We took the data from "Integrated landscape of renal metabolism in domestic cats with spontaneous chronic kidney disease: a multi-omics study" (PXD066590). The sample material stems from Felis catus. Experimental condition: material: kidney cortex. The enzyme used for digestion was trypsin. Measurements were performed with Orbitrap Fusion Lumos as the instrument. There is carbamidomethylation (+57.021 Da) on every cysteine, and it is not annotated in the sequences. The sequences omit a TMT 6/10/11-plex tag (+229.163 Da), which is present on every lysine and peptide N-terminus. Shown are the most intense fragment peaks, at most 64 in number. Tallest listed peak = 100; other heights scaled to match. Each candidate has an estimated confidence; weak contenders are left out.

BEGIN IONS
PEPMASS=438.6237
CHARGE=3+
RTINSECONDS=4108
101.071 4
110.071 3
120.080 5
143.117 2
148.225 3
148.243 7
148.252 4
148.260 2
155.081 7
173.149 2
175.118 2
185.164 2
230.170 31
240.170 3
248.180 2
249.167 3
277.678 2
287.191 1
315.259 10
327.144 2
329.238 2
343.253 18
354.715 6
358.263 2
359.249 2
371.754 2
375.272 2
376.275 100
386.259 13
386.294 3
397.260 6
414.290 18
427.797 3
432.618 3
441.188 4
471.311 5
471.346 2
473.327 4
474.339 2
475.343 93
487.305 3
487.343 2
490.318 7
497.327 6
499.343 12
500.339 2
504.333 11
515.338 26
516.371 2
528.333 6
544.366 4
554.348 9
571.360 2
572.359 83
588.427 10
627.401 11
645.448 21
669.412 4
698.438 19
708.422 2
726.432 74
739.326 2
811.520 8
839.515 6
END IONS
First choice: IATGPGIVK
Conf.: confident, 99%
Modified residues: only the fixed ones | Explained intensity: 78% | Backbone bonds with an ion: 8 of 8 | Protein match: Synaptophysin like 1 (SYPL1, A0ABI7XC66) | Position in protein: 263-271 | Observed mass: 1312.849 Da | Residues whose order the peaks leave open: none
Peak annotations:
  376.275 y1
  475.343 y2
  588.427 y3
  645.448 y4
  371.754 y5++
  343.253 b1
  414.290 b2
  515.338 b3
  572.359 b4
  669.412 b5
  726.432 b6
  839.515 b7
  358.263 y1-H2O
  359.249 y1-NH3
  497.327 b3-H2O
  554.348 b4-H2O
  708.422 b6-H2O
  315.259 a1
  386.294 a2
  487.343 a3
  544.366 a4
  698.438 a6
  811.520 a7
  432.618 precursor-H2O+++
  155.081 internal GP
  230.170 cleaved tag